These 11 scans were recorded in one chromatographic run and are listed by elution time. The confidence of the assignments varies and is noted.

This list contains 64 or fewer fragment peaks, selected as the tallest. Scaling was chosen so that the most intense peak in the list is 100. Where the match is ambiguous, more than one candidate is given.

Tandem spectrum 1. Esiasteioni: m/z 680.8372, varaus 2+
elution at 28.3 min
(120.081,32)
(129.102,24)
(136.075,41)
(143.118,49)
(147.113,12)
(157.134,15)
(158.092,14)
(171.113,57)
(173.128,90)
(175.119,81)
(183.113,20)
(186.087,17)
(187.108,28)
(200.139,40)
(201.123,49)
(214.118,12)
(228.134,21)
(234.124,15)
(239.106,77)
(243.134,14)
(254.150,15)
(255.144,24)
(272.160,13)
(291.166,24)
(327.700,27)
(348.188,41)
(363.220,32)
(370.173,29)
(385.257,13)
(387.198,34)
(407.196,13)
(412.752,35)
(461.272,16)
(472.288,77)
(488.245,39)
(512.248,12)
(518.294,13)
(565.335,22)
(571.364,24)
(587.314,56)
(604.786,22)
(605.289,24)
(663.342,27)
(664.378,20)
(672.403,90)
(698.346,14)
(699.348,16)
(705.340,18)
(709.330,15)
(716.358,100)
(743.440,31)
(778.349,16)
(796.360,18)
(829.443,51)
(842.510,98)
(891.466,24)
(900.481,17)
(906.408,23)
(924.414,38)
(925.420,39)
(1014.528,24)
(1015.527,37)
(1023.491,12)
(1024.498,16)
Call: NLTNNVDLDNTK
Match confidence: 45%
Not ruled out: ELC(cam)LQEPSDLR via the M+1 peak, 15%; something else, 40%
Different peptides fit this precursor.
Precursor neutral mass: 1359.660 Da
Matched peaks, assuming the first: y1 (147.113), y6 (705.340), b2 (228.134), y1-H2O (129.102), a2 (200.139)

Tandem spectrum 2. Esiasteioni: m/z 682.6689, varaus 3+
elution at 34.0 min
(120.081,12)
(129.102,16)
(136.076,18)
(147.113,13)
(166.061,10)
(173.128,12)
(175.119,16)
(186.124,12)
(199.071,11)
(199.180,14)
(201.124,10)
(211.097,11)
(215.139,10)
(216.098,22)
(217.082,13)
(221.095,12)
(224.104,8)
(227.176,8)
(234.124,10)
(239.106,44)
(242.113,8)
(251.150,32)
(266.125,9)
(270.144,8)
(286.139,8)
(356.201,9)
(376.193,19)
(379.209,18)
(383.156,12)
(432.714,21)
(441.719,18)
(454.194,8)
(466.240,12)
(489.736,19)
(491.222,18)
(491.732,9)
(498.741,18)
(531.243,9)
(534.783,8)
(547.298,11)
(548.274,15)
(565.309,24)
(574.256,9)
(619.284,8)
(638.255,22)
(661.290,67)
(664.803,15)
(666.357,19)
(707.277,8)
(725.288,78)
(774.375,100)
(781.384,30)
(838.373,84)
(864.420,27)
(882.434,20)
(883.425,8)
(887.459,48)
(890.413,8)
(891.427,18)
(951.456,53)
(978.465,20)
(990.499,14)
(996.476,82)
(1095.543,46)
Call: IHQSVTDTNVILSM(ox)DNSR
Match confidence: 99%
Theoretical neutral mass: 2044.9848 Da
Error: +0.1 ppm
Protein match: Keratin, type II cytoskeletal 2 epidermal (KRT2, P35908)
Residues: 324-341
Precursor neutral mass: 2044.985 Da
Matched peaks: y1 (175.119), y3 (376.193), y4 (491.222), y5 (638.255), y6 (725.288), y7 (838.373), y8 (951.456), b2 (251.150), b3 (379.209), b4 (466.240), b5 (565.309), b6 (666.357), b7 (781.384), b8 (882.434), b8^2 (441.719), b9 (996.476), b9^2 (498.741), b10 (1095.543), b10^2 (548.274), y5-CH4SO (574.256), y6-CH4SO (661.290), y6-H2O (707.277), y7-CH4SO (774.375), y8-CH4SO (887.459), b5-H2O (547.298), b8-H2O (864.420), b8-H2O^2 (432.714), b9-H2O (978.465), b9-H2O^2 (489.736), int. VT-CO (173.128), int. TD-H2O (199.071), int. IL-CO (199.180), int. VT (201.124), int. QS (216.098), int. TD (217.082), int. IL (227.176), int. HQ (266.125)

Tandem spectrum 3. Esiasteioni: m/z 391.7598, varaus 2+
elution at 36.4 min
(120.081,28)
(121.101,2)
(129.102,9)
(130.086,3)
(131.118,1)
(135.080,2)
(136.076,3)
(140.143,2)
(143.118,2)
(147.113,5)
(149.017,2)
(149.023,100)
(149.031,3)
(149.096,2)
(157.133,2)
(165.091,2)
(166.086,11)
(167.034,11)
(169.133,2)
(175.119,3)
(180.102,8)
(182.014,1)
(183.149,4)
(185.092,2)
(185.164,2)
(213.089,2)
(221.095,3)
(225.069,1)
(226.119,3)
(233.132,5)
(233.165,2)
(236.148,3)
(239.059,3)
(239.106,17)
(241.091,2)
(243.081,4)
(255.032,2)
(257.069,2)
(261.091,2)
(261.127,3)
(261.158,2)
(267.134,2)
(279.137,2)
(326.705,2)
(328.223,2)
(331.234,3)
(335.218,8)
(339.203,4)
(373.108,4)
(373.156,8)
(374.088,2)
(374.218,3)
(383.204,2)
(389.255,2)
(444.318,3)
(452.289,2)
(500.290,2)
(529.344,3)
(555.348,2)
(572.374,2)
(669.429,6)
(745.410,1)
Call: LPQLLAK
Match confidence: 80%
Not ruled out: something else, 20%
Precursor neutral mass: 781.505 Da
Matched peaks: y1 (147.113), y3 (331.234), y4 (444.318), y5 (572.374), y6 (669.429), y6^2 (335.218), b3 (339.203), b4 (452.289), y1-H2O (129.102), y1-NH3 (130.086), y5-NH3 (555.348), y6-NH3^2 (326.705), a2 (183.149)

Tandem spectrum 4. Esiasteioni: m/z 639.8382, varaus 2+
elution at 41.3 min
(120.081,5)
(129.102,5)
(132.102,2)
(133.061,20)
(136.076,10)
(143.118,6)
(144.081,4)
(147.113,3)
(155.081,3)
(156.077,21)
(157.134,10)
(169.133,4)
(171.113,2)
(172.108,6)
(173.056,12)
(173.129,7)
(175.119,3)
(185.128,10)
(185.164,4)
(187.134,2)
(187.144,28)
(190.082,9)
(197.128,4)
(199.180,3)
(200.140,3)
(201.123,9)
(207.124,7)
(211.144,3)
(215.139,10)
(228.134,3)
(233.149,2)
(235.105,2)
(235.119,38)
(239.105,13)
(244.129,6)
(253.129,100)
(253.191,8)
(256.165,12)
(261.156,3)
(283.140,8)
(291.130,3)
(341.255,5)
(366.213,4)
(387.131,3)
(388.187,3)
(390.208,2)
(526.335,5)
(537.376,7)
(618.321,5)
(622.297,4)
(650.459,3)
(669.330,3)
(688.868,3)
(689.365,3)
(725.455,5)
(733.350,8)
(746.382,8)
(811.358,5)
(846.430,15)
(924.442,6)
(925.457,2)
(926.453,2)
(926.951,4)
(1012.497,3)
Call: ALAVLSNYDANK
Match confidence: 75%
Not ruled out: something else, 25%
Precursor neutral mass: 1277.662 Da
Matched peaks: y1 (147.113), y2 (261.156), y7 (811.358), y8 (924.442), b2 (185.128), b3 (256.165), y1-H2O (129.102), y2-NH3 (244.129), a2 (157.134), immonium Y (136.076)

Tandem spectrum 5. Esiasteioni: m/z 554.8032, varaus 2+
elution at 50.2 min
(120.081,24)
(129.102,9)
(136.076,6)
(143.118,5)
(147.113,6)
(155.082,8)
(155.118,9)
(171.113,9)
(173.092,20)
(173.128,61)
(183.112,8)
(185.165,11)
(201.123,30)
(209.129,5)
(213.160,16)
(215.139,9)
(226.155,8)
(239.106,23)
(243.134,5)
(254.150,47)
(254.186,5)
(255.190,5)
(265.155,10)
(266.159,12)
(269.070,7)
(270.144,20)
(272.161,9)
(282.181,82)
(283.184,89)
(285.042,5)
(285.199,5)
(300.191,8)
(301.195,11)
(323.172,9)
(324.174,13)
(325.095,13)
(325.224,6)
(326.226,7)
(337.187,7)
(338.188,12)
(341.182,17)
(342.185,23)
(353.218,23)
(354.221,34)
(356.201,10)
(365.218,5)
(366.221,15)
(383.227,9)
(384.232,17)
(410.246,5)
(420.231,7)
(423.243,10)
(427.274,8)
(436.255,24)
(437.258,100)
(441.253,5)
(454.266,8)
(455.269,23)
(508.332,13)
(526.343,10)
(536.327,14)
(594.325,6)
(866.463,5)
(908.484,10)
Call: SLSGAVSNVFK
Match confidence: 45%
Not ruled out: something else, 55%
Precursor neutral mass: 1107.592 Da
Matched peaks: y1 (147.113), y5 (594.325), y9 (908.484), b2 (201.123), y1-H2O (129.102), y6-H2O^2 (338.188), b2-H2O (183.112), b3-H2O (270.144), a2 (173.128), immonium F (120.081)

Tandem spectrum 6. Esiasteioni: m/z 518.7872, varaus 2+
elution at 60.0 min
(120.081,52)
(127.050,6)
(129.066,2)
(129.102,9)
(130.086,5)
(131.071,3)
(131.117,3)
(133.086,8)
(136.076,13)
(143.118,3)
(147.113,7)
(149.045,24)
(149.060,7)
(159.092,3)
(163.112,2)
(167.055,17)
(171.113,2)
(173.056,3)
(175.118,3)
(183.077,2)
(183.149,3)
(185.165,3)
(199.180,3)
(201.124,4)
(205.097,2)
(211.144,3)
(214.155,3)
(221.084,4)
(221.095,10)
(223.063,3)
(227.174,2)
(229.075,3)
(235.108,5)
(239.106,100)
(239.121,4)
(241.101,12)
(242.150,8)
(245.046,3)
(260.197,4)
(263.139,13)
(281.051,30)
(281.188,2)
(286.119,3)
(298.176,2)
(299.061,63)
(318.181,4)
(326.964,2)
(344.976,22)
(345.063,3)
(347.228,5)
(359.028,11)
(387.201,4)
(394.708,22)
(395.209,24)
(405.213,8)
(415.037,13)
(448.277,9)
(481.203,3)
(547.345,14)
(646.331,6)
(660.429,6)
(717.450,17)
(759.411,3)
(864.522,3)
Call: GDFGLVTSLK
Match confidence: 99%
Theoretical neutral mass: 1035.5601 Da
Error: -0.2 ppm
Protein match: Interferon-induced, double-stranded RNA-activated protein kinase (EIF2AK2, P19525)
Residues: 431-440
Precursor neutral mass: 1035.560 Da
Matched peaks: y1 (147.113), y2 (260.197), y3 (347.228), y4 (448.277), y5 (547.345), y6 (660.429), y7 (717.450), y8 (864.522), b2 (173.056), y1-H2O (129.102), y1-NH3 (130.086), immonium F (120.081)

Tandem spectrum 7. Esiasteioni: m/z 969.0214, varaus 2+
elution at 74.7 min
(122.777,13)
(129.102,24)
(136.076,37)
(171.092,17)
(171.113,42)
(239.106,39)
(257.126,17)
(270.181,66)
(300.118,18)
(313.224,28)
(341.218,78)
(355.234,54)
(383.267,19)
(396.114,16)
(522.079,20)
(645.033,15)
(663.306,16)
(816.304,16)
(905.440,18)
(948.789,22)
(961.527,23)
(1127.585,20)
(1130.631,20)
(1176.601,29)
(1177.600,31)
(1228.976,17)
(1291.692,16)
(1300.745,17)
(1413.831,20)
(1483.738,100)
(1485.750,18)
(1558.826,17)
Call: VAVAIPNRPPDAVLTDTTS
Match confidence: 90%
Theoretical neutral mass: 1936.0266 Da
Error: +0.9 ppm
Protein match: Peroxisomal multifunctional enzyme type 2 (HSD17B4, P51659)
Residues: 480-498
Precursor neutral mass: 1936.028 Da
Matched peaks: y14 (1483.738), b2 (171.113), b3 (270.181), b4 (341.218), b11 (1130.631), b13 (1300.745), b14 (1413.831), a4 (313.224), int. AVAI (355.234)

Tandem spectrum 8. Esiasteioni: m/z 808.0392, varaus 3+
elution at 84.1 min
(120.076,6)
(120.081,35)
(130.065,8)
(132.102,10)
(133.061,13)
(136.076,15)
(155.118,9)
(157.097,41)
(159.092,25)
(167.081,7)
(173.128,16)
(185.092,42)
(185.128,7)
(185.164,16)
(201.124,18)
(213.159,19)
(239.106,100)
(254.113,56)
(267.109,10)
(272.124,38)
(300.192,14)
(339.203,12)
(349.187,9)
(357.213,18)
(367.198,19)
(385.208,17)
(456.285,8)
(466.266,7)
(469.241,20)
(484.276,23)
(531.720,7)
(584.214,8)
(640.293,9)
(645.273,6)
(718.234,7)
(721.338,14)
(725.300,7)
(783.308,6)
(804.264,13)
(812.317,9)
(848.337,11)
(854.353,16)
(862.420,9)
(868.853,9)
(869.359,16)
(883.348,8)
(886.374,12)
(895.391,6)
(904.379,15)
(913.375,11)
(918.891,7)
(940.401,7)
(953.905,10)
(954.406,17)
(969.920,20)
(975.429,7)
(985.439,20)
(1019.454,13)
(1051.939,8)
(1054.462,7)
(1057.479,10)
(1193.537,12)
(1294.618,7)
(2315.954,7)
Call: SPSIVLADADMEHAVEQC(cam)HEAL
Match confidence: 90%
Theoretical neutral mass: 2421.0941 Da
Error: +0.7 ppm
Protein match: Aldehyde dehydrogenase X, mitochondrial (ALDH1B1, P30837)
Residues: 290-311
Precursor neutral mass: 2421.096 Da
Matched peaks: y1 (132.102), y4 (469.241), y7 (886.374), y8 (985.439), y10 (1193.537), y16^2 (913.375), y17^2 (969.920), y18^2 (1019.454), b2 (185.092), b3 (272.124), b4 (385.208), b5 (484.276), y2-H2O (185.128), y15-H2O^2 (868.853), y16-H2O^2 (904.379), b2-H2O (167.081), b3-H2O (254.113), b4-H2O (367.198), b5-H2O (466.266), a2 (157.097), a4 (357.213), a5 (456.285), int. SI-CO (173.128), int. IV-CO (185.164), int. SI (201.124), int. IV (213.159), int. EH (267.109), int. SIV (300.192), y15-H2O^2 13C (869.359)

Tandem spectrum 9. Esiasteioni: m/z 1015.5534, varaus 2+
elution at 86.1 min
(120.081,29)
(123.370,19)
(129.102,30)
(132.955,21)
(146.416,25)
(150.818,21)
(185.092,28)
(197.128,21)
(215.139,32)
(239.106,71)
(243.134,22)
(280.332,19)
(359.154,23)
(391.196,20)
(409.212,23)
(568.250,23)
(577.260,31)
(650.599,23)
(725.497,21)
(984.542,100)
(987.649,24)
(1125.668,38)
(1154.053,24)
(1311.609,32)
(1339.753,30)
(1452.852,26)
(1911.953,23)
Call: DKDFALDVSANQPVLVAVK via the M+1 peak
Match confidence: 90%
Theoretical neutral mass: 2028.0892 Da
Protein match: Discoidin domain-containing receptor 2 (DDR2, Q16832)
Residues: 590-608
Precursor neutral mass: 2029.092 Da (M+1 peak)
Matched peaks: y7 (725.497), y11 (1125.668), y13 (1339.753), y14 (1452.852), b3 (359.154), b5 (577.260), y1-H2O (129.102), int. KDF (391.196), immonium F (120.081)

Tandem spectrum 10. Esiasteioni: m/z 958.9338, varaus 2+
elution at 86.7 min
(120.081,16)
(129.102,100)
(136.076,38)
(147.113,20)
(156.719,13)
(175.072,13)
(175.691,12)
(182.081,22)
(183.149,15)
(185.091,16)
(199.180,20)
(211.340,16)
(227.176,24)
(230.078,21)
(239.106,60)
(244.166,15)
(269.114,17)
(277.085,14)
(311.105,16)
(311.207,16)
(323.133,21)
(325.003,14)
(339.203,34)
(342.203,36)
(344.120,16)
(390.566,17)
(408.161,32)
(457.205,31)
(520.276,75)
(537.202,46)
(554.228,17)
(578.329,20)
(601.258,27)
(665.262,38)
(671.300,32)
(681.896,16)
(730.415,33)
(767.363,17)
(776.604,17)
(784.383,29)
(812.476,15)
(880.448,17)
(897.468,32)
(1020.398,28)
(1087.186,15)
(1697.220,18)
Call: ILDVNDNIPYM(ox)EQSSY
Match confidence: 90%
Theoretical neutral mass: 1915.8510 Da
Error: +1.1 ppm
Protein match: Desmoglein-1 (DSG1, Q02413)
Residues: 259-274
Precursor neutral mass: 1915.853 Da
Matched peaks: y1 (182.081), y2 (269.114), y8 (1020.398), b2 (227.176), b3 (342.203), b7 (784.383), b8 (897.468), b7-NH3 (767.363), b8-NH3 (880.448), a2 (199.180), int. NDN (344.120), int. PYM(ox) (408.161), int. NDNI (457.205), int. PYM(ox)E (537.202), int. PYM(ox)EQ (665.262), immonium Y (136.076)

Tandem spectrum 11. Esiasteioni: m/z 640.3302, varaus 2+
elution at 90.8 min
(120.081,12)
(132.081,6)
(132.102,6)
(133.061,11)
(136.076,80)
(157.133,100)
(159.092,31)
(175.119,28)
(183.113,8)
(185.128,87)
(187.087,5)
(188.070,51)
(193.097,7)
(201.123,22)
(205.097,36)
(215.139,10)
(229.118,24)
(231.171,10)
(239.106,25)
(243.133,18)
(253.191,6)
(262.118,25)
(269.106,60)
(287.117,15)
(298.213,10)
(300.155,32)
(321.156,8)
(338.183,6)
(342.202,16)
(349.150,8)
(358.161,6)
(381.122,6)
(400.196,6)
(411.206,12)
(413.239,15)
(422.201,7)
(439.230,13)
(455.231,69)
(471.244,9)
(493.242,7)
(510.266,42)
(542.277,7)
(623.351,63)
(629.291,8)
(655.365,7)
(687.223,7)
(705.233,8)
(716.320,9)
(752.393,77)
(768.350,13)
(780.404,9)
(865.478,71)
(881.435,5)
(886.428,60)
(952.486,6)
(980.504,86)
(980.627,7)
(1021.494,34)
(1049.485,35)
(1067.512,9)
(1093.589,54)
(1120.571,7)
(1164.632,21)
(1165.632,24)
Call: RDDLESLGYVL
Match confidence: 75%
Not ruled out: something else, 25%
Precursor neutral mass: 1278.646 Da
Matched peaks: y1 (132.102), y2 (231.171), b5 (629.291), b6 (716.320), b8 (886.428), b9 (1049.485), a9 (1021.494), immonium Y (136.076)

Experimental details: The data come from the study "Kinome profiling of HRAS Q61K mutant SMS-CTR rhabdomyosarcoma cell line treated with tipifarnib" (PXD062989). The sample originates from Homo sapiens. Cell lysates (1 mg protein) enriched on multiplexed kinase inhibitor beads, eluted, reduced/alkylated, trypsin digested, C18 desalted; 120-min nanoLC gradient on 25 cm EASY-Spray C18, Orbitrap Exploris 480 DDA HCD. Conditions of this sample: strain: SMS-CTR; material: rhabdomyosarcoma cell line; genotype: HRAS Q61K mutant; extract: multiplexed kinase inhibitor bead enrichment. Digestion enzyme: trypsin. Which fragmentation method? HCD.